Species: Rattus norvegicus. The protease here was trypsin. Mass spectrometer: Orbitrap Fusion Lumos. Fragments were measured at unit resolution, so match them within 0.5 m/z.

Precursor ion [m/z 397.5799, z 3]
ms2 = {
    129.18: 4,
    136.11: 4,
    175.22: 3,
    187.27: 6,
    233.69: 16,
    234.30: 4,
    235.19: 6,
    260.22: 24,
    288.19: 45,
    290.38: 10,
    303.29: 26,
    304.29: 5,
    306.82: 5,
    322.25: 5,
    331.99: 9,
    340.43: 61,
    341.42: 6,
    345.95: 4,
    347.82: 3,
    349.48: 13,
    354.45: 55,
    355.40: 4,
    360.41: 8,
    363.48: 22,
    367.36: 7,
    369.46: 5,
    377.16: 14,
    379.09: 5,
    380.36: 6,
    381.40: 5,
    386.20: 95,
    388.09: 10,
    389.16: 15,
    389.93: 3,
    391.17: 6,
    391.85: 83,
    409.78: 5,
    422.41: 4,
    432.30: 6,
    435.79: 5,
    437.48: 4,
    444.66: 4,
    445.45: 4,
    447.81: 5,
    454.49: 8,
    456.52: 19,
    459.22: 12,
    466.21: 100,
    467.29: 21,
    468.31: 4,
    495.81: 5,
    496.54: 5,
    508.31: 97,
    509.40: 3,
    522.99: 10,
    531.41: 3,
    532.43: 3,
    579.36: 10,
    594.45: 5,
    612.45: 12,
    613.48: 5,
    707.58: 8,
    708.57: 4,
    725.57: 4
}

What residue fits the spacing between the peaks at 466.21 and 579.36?
The residue mass of leucine or isoleucine (L/I) is 113.08, which matches the gap of 113.15.

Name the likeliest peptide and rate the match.
KLLVGTLYQR (0.99)

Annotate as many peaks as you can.
m/z 136.11: Imm-Y
m/z 175.22: y(1)
m/z 233.69: y(3)(2+)
m/z 290.38: y(4)(2+)
m/z 303.29: y(2)
m/z 340.43: y(5)(2+)
m/z 354.45: b(7)-18(2+)
m/z 363.48: b(7)(2+)
m/z 391.85: precursor-18(3+)
m/z 454.49: b(4)
m/z 466.21: y(3)
m/z 467.29: y(3)+i
m/z 522.99: y(9)-18(2+)
m/z 579.36: y(4)
m/z 612.45: b(6)
m/z 613.48: b(6)+i
m/z 725.57: b(7)

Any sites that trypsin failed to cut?
It contains 1, located after K1.

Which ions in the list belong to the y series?
y1, y2, y3, y4 and y5.